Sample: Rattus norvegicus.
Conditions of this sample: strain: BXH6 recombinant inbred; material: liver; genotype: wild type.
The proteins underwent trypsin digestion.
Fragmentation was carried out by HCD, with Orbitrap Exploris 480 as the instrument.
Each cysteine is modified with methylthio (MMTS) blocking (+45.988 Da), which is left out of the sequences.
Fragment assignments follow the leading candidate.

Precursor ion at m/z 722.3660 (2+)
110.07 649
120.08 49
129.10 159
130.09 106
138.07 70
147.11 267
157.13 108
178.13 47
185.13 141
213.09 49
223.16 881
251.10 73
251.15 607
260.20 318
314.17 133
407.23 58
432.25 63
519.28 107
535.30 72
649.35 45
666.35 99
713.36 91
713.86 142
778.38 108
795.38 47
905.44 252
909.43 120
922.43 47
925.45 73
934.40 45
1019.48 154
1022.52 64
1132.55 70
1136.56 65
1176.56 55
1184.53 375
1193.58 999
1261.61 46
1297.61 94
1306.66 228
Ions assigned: 110.07 is imm(H), 120.08 is imm(F), 129.10 is y1-H2O, 130.09 is y1-NH3, 147.11 is y1, 223.16 is a2, 251.15 is b2, 260.20 is y2, 432.25 is y4, 519.28 is y5, 535.30 is b5, 649.35 is b6, 666.35 is y6, 713.36 is p-H2O²⁺, 713.86 is p-NH3²⁺, 778.38 is b7, 795.38 is y7, 909.43 is y8, 925.45 is b8, 1022.52 is y9, 1136.56 is y10, 1176.56 is y11-NH3, 1184.53 is b11, 1193.58 is y11, 1297.61 is b12, 1306.66 is y12
Leading candidate: HIGNLNEFSGDLK
Assignment confidence: 0.99
Close rivals: none close
Mods: none
Precursor error: +1.4 ppm
Share of listed intensity explained: 82%
Bonds covered: 11 of 12
Protein match: Transferrin receptor protein 2 (Tfr2, B2GUY2)
Position in protein: 648-660
Taxon: Rattus norvegicus
Observed mass: 1442.717 Da